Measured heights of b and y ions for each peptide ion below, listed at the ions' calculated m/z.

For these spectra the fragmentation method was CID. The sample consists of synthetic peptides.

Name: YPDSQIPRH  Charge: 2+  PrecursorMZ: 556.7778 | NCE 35
261.123;5 <b2>
312.178;4 <y2>
369.206;5 <y6^2>
376.150;12 <b3>
409.231;82 <y3>
426.720;14 <y7^2>
463.182;5 <b4>
475.246;100 <y8^2>
479.243;7 <b8^2>
522.315;26 <y4>
591.241;8 <b5>
650.373;12 <y5>
704.325;28 <b6>
737.405;26 <y6>
801.378;1 <b7>
852.432;31 <y7>
949.485;5 <y8>
957.479;17 <b8>

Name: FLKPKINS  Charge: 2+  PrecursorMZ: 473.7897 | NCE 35
220.093;5 <y2>
261.160;21 <b2>
333.177;2 <y3>
343.713;36 <y6^2>
389.255;3 <b3>
400.255;10 <y7^2>
421.268;8 <b7^2>
461.272;4 <y4>
558.325;100 <y5>
614.402;3 <b5>
686.420;67 <y6>
727.487;11 <b6>
799.504;3 <y7>

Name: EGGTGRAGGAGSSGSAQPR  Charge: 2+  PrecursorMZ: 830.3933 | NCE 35
272.172;5 <y2>
400.230;3 <y3>
471.267;4 <y4>
558.263;11 <b6>
595.263;1 <b15^2>
615.321;5 <y6>
629.300;4 <b7>
658.327;1 <y15^2>
686.322;2 <b8>
694.811;2 <b17^2>
702.353;5 <y7>
708.851;3 <y16^2>
737.361;4 <y17^2>
765.872;100 <y18^2>
789.385;6 <y8>
814.380;2 <b10>
846.406;13 <y9>
917.444;5 <y10>
958.434;2 <b12>
974.465;8 <y11>
1031.486;25 <y12>
1045.466;1 <b13>
1102.487;26 <b14>
1189.519;2 <b15>
1260.556;6 <b16>
1388.615;26 <b17>
1485.668;3 <b18>

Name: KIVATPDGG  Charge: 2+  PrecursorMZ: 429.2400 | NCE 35
133.061;3 <y2>
242.186;6 <b2>
248.088;2 <y3>
341.255;55 <b3>
345.140;83 <y4>
363.213;3 <b7^2>
391.724;23 <b8^2>
412.292;65 <b4>
446.188;45 <y5>
513.340;100 <b5>
517.225;35 <y6>
610.392;2 <b6>
616.294;10 <y7>
725.419;8 <b7>
782.441;2 <b8>

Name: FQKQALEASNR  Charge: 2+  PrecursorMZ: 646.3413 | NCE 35
276.134;28 <b2>
289.162;3 <y2>
376.194;12 <y3>
404.229;6 <b3>
447.231;31 <y4>
508.778;100 <y9^2>
532.288;27 <b4>
572.807;9 <y10^2>
576.274;34 <y5>
603.325;13 <b5>
689.358;36 <y6>
716.409;14 <b6>
760.395;62 <y7>
845.452;14 <b7>
888.453;94 <y8>
916.489;9 <b8>
1003.521;3 <b9>
1016.548;54 <y9>
1117.564;2 <b10>

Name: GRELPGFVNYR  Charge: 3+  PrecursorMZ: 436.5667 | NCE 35
214.130;1 <b2>
226.616;2 <y3^2>
276.150;22 <y4^2>
277.158;9 <b5^2>
305.669;4 <b6^2>
338.182;6 <y2>
349.685;10 <y5^2>
379.203;100 <b7^2>
426.722;13 <y7^2>
428.737;84 <b8^2>
452.225;53 <y3>
456.257;7 <b4>
485.759;7 <b9^2>
551.294;43 <y4>
567.291;2 <b10^2>
610.331;9 <b6>
625.836;1 <y10^2>
698.362;3 <y5>
755.383;4 <y6>
757.399;18 <b7>

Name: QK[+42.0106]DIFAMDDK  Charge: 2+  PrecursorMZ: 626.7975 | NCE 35
262.140;16 <y2>
299.171;5 <b2>
377.167;27 <y3>
414.198;2 <b3>
508.207;41 <y4>
527.282;3 <b4>
562.768;1 <y9^2>
579.244;67 <y5>
674.351;2 <b5>
726.313;100 <y6>
745.388;2 <b6>
839.397;15 <y7>
876.428;3 <b7>
954.424;41 <y8>
991.455;7 <b8>
1106.482;3 <b9>
1124.529;1 <y9>